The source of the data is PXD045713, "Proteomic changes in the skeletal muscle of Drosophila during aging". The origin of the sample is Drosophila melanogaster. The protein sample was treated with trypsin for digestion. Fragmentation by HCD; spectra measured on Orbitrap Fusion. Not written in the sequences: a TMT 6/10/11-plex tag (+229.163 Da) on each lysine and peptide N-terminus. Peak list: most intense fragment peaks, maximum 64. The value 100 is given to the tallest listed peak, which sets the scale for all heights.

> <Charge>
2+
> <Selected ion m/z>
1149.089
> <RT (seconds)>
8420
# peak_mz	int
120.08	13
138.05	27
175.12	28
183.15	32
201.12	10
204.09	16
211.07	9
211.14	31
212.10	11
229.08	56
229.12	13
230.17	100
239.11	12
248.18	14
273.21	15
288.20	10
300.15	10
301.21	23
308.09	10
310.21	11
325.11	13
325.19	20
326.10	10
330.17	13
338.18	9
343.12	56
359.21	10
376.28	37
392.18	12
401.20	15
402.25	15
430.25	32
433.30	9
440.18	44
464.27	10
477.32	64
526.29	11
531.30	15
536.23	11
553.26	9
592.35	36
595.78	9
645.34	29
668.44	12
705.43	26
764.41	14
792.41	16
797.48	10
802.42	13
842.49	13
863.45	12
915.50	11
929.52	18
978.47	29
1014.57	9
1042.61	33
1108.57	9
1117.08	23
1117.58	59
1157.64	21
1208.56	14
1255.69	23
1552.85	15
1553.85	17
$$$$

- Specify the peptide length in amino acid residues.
  Residues: 18.

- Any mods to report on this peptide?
  Yes, the peptide bears oxidation on M16.

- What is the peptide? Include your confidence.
  AETNFADTEVEELIAM[Oxidation]LR (90%)

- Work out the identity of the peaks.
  [(120.08, "imm F"), (175.12, "y1"), (230.17, "intact tag"), (273.21, "a1"), (288.20, "y2"), (301.21, "b1"), (402.25, "a2"), (430.25, "b2"), (531.30, "b3"), (645.34, "b4"), (668.44, "y6-CH4SO"), (764.41, "a5"), (792.41, "b5"), (797.48, "y7-CH4SO"), (863.45, "b6"), (978.47, "b7"), (1117.08, "prec-CH4SO 2+"), (1117.58, "prec-CH4SO 2+ isotope"), (1208.56, "b9"), (1255.69, "y11-CH4SO")]